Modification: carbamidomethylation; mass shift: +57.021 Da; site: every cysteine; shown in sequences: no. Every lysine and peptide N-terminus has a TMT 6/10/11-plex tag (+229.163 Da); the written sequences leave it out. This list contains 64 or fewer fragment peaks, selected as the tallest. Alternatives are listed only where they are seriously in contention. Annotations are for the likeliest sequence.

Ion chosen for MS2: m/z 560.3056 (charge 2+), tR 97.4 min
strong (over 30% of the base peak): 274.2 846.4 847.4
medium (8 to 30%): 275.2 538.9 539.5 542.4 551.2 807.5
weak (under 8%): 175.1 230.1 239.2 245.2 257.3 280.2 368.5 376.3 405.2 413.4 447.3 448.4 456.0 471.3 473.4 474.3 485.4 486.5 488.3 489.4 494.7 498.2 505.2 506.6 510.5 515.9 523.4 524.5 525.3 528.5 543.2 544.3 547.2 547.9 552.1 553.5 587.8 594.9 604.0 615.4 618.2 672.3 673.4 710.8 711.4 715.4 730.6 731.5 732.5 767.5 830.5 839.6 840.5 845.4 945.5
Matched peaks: 175.1: y1, 274.2: y2, 505.2: b2, 551.2: parent-H2O++, 615.4: y5, 618.2: b3, 731.5: b4, 732.5: b4 M+1, 846.4: b5, 847.4: b5 M+1, 945.5: b6
Best match: CDLIDVR [confident, 98%]
Modified residues: only the fixed ones | Calculated monoisotopic mass: 1118.5957 Da | Protein match: Ras-related protein Rab-22A (RAB22A, Q9UL26) | Location: 120-126 | Taxon: Homo sapiens | Neutral mass: 1118.597 Da

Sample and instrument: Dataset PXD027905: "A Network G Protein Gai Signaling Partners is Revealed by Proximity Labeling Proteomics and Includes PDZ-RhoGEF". Derived from Homo sapiens. The sample was digested using trypsin. Fragmentation was carried out by CID, with Orbitrap Fusion as the instrument. MS2 resolution: low (0.5 m/z tolerance).